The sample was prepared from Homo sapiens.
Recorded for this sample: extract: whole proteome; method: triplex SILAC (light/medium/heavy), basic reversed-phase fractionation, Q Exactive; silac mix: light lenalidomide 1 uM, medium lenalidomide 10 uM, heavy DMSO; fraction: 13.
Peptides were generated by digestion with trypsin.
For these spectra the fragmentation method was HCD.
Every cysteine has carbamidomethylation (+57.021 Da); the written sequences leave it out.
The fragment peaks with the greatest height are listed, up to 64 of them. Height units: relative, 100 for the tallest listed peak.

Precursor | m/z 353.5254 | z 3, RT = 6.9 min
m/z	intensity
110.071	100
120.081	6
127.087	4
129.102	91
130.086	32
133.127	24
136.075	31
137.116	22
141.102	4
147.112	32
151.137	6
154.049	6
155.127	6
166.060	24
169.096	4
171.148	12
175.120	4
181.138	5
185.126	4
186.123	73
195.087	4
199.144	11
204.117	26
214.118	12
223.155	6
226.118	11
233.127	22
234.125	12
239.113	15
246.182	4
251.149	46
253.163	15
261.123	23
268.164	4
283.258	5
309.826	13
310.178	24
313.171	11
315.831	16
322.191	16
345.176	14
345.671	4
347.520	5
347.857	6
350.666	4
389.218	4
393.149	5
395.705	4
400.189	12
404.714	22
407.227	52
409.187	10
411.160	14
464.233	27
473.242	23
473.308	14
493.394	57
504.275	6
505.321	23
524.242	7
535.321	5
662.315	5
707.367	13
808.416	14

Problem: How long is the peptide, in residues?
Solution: 9 residues long.

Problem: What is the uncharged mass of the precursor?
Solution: Multiplying (m/z − 1.00728) by 3 gives a neutral mass of 1057.554 Da.

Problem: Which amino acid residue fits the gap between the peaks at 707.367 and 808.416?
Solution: The peaks are 101.049 apart, matching threonine (T) with residue mass 101.048.

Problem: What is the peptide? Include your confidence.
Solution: IHTGDKPYK (prob. 0.90); else LHTGDKPYK (prob. 0.05)
The I/L forms fit the peaks equally well.

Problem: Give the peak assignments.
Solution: 147.11 y1; 310.18 y2; 407.23 y3; 204.12 y3^2+; 535.32 y4; 268.16 y4^2+; 707.37 y6; 808.42 y7; 404.71 y7^2+; 473.24 y8^2+; 315.83 y8^3+; 251.15 b2; 524.24 b5; 129.10 y1-H2O; 130.09 y1-NH3; 389.22 y3-H2O; 345.67 y6-NH3^2+; 395.71 y7-H2O^2+; 464.23 y8-H2O^2+; 223.16 a2; 347.52 precursor-H2O^3+; 233.13 PY-CO internal; 239.11 HT internal; 261.12 PY internal; 411.16 HTGD internal; 110.07 H immonium; 136.08 Y immonium